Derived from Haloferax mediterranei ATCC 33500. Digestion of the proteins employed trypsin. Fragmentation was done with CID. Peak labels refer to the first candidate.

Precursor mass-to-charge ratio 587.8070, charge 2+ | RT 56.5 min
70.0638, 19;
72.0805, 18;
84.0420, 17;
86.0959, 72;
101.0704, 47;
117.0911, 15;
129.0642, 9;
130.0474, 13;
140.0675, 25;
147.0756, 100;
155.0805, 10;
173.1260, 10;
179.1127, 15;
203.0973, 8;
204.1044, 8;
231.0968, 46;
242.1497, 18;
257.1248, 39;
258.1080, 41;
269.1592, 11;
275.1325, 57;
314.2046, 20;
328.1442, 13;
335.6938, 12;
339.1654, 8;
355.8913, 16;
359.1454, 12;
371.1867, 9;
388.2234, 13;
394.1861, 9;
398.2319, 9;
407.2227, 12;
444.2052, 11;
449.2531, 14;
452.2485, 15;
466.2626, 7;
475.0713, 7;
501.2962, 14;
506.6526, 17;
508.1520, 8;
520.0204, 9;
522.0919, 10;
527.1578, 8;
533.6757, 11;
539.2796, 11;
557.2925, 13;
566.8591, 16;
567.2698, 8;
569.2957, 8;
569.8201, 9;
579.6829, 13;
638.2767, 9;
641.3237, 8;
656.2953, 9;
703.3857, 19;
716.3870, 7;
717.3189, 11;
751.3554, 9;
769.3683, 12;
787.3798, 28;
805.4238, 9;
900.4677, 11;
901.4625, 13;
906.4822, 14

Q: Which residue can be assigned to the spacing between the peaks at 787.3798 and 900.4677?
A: Observed difference: 113.0879. Matching residue: leucine or isoleucine (L/I). Residue mass: 113.0841.

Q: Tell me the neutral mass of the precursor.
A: With 1.00728 as the proton mass, (m/z − 1.00728) × 2 = 1173.599 Da.

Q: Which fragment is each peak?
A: 147.0756 -> y1 +Q, 275.1325 -> y2 +Q, 388.2234 -> y3 +I, 501.2962 -> y4 +L, 716.3870 -> y7 +GAS, 231.0968 -> b2 +TE, 787.3798 -> b8, 900.4677 -> b9 +I, 129.0642 -> y1-H2O, 130.0474 -> y1-NH3, 257.1248 -> y2-H2O, 258.1080 -> y2-NH3, 371.1867 -> y3-NH3, 656.2953 -> b7-H2O, 769.3683 -> b8-H2O, 314.2046 -> SLI internal, 86.0959 -> Imm-L/I, 101.0704 -> Imm-Q

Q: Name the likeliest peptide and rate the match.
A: TELDGASLIQQ
Conf.: 90%

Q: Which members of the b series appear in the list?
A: b2, b8 and b9.

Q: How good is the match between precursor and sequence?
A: m/z calculated: 587.8011. Resulting error: +10.0 ppm.